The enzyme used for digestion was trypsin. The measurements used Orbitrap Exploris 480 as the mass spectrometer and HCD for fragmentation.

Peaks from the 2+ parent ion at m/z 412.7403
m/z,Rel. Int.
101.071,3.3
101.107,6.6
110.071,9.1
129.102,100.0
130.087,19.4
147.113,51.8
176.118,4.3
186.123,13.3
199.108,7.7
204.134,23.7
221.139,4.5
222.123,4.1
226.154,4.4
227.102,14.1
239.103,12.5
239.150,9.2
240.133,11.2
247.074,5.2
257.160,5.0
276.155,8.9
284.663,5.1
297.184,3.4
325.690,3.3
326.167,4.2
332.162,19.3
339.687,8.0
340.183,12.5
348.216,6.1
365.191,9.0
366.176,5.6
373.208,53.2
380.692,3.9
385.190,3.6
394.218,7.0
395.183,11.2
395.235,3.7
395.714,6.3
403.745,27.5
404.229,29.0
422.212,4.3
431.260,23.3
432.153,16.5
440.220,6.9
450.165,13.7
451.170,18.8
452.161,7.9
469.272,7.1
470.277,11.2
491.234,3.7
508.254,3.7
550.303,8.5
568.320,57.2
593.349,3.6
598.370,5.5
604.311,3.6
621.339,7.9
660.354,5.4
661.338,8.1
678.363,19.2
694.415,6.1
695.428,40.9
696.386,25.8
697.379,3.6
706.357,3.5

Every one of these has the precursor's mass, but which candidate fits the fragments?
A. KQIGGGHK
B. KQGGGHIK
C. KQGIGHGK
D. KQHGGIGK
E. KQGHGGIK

D, that is, KQHGGIGK. Count of matched b and y ions: 7 for A, 7 for B, 9 for C, 12 for D and 8 for E.

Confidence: near certain
Ion assignments:
y1 147.11
y2 204.13
y5 431.26
y6 568.32
y6²⁺ 284.66
y7 696.39
b2 257.16
b3 394.22
b5 508.25
b6 621.34
b7 678.36
b7²⁺ 339.69
y1-H2O 129.10
y1-NH3 130.09
y2-H2O 186.12
y7-NH3²⁺ 340.18
b2-H2O 239.15
b2-NH3 240.13
b5-NH3 491.23
b6-NH3 604.31
b7-H2O 660.35
b7-NH3 661.34
a1 101.11
a6 593.35
precursor-NH3²⁺ 404.23
HGGI internal 365.19
immonium Q 101.07
immonium H 110.07